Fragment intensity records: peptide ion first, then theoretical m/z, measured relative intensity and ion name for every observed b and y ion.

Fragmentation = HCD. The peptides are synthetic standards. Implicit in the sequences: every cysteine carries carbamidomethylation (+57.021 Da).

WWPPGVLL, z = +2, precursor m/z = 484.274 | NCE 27
723.361   100 "b6"; 132.102   75 "y1"; 245.186   50 "y2"; 836.445   21 "b7"; 595.381   20 "y6"; 624.293   17 "b5"; 373.166   6 "b2"

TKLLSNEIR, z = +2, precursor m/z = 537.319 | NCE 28
844.489   100 "y7"; 731.405   66 "y6"; 230.150   56 "b2"; 618.321   44 "y5"; 343.234   21 "b3"; 486.795   17 "y8++"; 288.203   16 "y2"; 175.119   15 "y1"; 456.318   9 "b4"; 786.436   5 "b7"

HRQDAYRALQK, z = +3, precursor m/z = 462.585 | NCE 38
147.113   100 "y1"; 556.291   73 "b9++"; 464.231   56 "b7++"; 269.130   55 "b4++"; 499.749   44 "b8++"; 294.167   42 "b2"; 537.253   40 "b4"; 147.587   25 "b2++"

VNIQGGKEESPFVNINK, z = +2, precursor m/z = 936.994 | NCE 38
214.119   100 "b2"; 261.156   40 "y2"; 488.283   19 "y4"; 327.203   18 "b3"; 831.472   14 "y7"; 374.240   10 "y3"; 1042.516   10 "b10"; 147.113   9 "y1"; 587.351   8 "y5"; 918.504   6 "y8"
1418.727   6 "y13"; 955.484   6 "b9"; 1176.589   5 "y10"; 826.442   4 "b8"; 1047.547   4 "y9"; 1286.638   4 "b12"; 455.261   3 "b4"; 734.420   2 "y6"; 697.399   1 "b7"; 1499.749   1 "b14"
1361.706   1 "y12"

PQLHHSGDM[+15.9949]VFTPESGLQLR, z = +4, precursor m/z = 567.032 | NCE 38
510.222   100 "b9++"; 673.399   87 "y6"; 436.704   72 "b8++"; 899.495   58 "y8"; 586.367   29 "y5"; 802.442   29 "y7"; 559.756   27 "b10++"; 416.262   22 "y3"; 226.119   22 "b2"; 175.119   20 "y1"
872.401   12 "b8"; 529.346   11 "y4"; 450.251   10 "y8++"; 613.320   9 "b5"; 1019.436   9 "b9"; 476.262   8 "b4"; 288.203   8 "y2"; 339.203   8 "b3"; 1000.542   4 "y9"; 1118.505   2 "b10"
350.680   2 "b6++"; 307.164   2 "b5++"

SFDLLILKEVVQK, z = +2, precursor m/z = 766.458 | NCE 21
843.530   100 "y7"; 576.303   81 "b5"; 591.895   75 "y10++"; 956.614   73 "y8"; 730.446   68 "y6"; 689.387   61 "b6"; 1257.745   59 "b11"; 602.351   52 "y5"; 275.171   49 "y2"; 1385.804   48 "b12"
1069.698   48 "y9"; 1158.677   46 "b10"; 374.240   45 "y3"; 350.135   43 "b3"; 1059.609   40 "b9"; 802.471   40 "b7"; 463.219   36 "b4"; 649.408   36 "y11++"; 147.113   23 "y1"; 693.406   22 "b12++"
473.308   15 "y4"

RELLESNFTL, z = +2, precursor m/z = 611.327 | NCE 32
842.437   100 "b7"; 989.505   44 "b8"; 233.150   37 "y2"; 641.362   36 "b5"; 512.319   22 "b4"; 728.394   17 "b6"; 495.256   12 "b8++"; 132.102   11 "y1"; 545.780   10 "b9++"; 399.235   9 "b3"
1090.553   6 "b9"; 321.184   4 "b5++"; 286.151   3 "b2"; 380.218   1 "y3"; 364.701   1 "b6++"; 421.722   1 "b7++"

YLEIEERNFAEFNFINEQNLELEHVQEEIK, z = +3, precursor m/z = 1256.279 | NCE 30
1251.611   100 "y20++"; 882.468   79 "y7"; 901.923   69 "b14++"; 1265.616   68 "b10"; 1253.637   66 "y10"; 828.389   60 "b13++"; 646.341   59 "y5"; 1124.595   57 "y9"; 745.409   56 "y6"; 260.197   54 "y2"
1394.659   54 "b11"; 1011.511   50 "y8"; 1480.764   44 "y12"; 926.458   41 "y15++"; 406.197   40 "b3"; 147.113   39 "y1"; 277.155   37 "b2"; 1194.579   35 "b9"; 1366.721   34 "y11"; 697.833   29 "b11++"
518.282   29 "y4"; 1541.727   29 "b12"; 1802.838   28 "b14"; 1655.770   26 "b13"; 1047.510   23 "b8"; 1608.823   21 "y13"; 1080.008   20 "b17++"; 771.367   19 "b12++"; 683.864   19 "y11++"; 804.915   18 "y13++"
740.886   17 "y12++"; 983.000   16 "y16++"; 519.281   12 "b4"

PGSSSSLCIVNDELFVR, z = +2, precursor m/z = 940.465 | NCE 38
175.119   100 "y1"; 663.382   79 "y5"; 1264.635   71 "y10"; 991.521   68 "y8"; 155.081   61 "b2"; 892.452   48 "y7"; 242.114   43 "b3"; 1464.752   40 "y12"; 1104.605   37 "y9"; 534.340   36 "y4"
1377.719   30 "y11"; 778.409   23 "y6"; 274.187   16 "y2"

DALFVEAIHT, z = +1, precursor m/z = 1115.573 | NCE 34
300.155   100 "b3"; 257.124   92 "y2"; 447.224   71 "b4"; 746.372   31 "b7"; 675.335   27 "b6"; 546.292   26 "b5"; 441.246   16 "y4"; 370.208   14 "y3"; 187.071   13 "b2"; 570.288   10 "y5"
669.357   5 "y6"; 996.515   5 "b9"; 859.456   4 "b8"; 816.425   2 "y7"; 1000.546   1 "y9"; 929.509   1 "y8"

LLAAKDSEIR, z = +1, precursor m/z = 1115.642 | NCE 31
504.278   100 "y4"; 288.203   42 "y2"; 175.119   23 "y1"; 941.530   17 "b9"; 828.446   11 "b8"; 612.372   11 "b6"; 298.213   9 "b3"; 699.404   7 "b7"; 369.250   6 "b4"